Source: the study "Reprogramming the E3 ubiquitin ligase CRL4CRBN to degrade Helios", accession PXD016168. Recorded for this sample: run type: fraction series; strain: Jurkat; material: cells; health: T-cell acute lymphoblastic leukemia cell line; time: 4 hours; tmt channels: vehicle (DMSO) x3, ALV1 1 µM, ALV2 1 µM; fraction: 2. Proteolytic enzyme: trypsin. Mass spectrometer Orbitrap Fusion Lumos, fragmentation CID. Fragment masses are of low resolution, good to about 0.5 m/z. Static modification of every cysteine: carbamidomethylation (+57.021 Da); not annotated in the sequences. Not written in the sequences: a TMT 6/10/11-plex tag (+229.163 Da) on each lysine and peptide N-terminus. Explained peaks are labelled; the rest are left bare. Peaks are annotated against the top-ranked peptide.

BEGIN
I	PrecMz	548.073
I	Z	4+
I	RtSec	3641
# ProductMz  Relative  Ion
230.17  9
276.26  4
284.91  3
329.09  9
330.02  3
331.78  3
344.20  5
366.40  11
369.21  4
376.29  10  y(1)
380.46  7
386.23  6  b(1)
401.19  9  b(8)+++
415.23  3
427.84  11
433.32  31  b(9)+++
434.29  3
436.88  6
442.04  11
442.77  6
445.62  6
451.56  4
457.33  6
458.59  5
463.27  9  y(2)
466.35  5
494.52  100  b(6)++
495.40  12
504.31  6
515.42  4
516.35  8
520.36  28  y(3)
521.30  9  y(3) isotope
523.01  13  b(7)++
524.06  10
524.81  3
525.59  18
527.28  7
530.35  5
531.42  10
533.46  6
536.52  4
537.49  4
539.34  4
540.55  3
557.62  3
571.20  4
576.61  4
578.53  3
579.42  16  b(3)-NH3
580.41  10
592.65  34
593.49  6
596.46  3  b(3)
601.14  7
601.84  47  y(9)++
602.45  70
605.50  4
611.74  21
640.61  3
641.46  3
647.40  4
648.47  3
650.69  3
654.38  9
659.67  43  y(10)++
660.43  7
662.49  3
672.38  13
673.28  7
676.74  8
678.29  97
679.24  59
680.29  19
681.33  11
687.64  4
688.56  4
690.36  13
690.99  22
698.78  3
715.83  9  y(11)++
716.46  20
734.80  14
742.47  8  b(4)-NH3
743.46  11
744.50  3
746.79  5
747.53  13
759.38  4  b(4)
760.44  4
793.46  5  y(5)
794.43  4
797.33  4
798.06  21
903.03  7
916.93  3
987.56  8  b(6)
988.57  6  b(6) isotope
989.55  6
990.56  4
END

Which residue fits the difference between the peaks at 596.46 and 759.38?
Gap 162.92: tyrosine (Y), residue mass 163.06.

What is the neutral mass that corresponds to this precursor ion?
2188.263 Da, from (m/z − 1.00728) × 4.

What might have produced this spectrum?
RPIYIDGRPVLCGSK
Conf.: very strong

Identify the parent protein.
Microspherule protein 1 (MCRS1, Q96EZ8), residues 410 to 424.

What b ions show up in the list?
b1, b3, b4, b6, b7, b8 and b9.